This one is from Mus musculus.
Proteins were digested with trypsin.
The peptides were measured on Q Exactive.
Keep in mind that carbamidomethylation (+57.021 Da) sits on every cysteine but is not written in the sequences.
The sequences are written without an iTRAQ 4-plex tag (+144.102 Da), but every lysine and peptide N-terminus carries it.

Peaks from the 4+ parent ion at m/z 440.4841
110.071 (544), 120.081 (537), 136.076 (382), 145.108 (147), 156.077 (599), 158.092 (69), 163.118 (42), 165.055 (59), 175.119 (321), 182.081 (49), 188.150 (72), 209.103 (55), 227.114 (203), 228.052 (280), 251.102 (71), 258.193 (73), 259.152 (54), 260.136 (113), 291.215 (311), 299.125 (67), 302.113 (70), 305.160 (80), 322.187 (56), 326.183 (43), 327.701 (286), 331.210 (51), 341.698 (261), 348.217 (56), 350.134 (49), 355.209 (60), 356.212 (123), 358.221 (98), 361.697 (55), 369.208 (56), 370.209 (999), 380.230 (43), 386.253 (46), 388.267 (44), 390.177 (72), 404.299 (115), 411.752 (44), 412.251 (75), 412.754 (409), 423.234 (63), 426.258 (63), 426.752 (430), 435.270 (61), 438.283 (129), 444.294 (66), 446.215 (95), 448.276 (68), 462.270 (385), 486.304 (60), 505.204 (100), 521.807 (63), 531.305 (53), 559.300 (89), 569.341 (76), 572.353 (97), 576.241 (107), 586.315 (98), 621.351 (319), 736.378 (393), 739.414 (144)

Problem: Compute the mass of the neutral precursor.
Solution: Multiplying (m/z − 1.00728) by 4 gives a neutral mass of 1757.907 Da.

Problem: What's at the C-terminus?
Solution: Histidine (H)

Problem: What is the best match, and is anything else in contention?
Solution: RFPHGIAFLADYAH (99%)

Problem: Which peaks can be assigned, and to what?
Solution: 110.071 (immonium H) | 120.081 (immonium F) | 136.076 (immonium Y) | 145.108 (cleaved tag) | 156.077 (y1) | 209.103 (y2-H2O) | 227.114 (y2) | 341.698 (b4^2+) | 350.134 (int. ADY) | 361.697 (b5-NH3^2+) | 370.209 (b5^2+) | 390.177 (y3) | 426.752 (b6^2+) | 448.276 (b2) | 462.270 (b7^2+) | 505.204 (y4) | 576.241 (y5) | 739.414 (b5)

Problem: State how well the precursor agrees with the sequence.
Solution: m/z (calc) = 440.4854; error = -2.9 ppm.

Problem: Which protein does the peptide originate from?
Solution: Alpha-N-acetylgalactosaminidase (Naga, Q9QWR8), residues 97 to 110.